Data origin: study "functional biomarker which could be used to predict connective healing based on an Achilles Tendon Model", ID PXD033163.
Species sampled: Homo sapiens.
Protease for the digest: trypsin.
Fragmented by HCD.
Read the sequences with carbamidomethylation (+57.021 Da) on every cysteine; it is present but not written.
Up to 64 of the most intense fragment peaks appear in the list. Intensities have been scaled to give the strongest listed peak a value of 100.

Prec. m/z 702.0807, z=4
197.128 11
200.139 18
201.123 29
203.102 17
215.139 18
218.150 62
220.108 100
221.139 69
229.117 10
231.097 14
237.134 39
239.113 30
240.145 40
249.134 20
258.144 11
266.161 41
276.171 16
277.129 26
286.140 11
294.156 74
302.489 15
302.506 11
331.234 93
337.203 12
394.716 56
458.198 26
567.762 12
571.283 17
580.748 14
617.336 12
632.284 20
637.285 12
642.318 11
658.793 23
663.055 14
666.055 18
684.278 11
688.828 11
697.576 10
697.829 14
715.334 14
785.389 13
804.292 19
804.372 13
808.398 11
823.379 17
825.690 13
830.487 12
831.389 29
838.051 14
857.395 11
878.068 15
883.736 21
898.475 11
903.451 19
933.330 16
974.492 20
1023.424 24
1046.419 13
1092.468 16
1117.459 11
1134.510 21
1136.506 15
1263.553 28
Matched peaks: no assignments
Best candidate: unknown
Neutral mass: 2804.294 Da